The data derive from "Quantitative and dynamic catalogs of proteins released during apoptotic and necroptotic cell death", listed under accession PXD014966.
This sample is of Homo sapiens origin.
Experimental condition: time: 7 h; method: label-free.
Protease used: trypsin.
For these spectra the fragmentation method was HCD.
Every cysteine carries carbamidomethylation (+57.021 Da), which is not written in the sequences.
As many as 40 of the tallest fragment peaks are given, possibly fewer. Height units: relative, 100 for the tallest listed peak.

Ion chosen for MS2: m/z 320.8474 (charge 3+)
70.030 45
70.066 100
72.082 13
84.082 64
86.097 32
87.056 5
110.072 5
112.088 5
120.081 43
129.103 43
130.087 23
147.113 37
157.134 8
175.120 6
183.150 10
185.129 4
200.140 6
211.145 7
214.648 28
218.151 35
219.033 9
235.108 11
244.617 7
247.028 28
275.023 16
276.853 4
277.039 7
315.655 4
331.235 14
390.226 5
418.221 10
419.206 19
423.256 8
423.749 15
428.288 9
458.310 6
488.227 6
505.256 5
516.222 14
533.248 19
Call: N[+0.9840]FRNPLAK, medium; else NFRN[+0.9840]PLAK, very low
Species: Homo sapiens | Neutral mass: 959.520 Da
Identified fragments (top candidate): [(70.066, "immonium P"), (84.082, "immonium K-NH3"), (129.103, "y1-H2O"), (120.081, "immonium F"), (147.113, "y1"), (218.151, "y2"), (86.097, "immonium L/I"), (214.648, "y4++"), (130.087, "y1-NH3"), (419.206, "b3"), (533.248, "b4"), (516.222, "b4-NH3"), (331.235, "y3"), (235.108, "a2"), (418.221, "internal FRN"), (183.150, "internal PL-CO"), (428.288, "y4"), (423.256, "y7++"), (157.134, "internal LA-CO"), (211.145, "internal PL"), (200.140, "y2-H2O"), (505.256, "a4"), (87.056, "immonium N"), (112.088, "immonium R-NH3"), (315.655, "b5++"), (185.129, "internal LA")]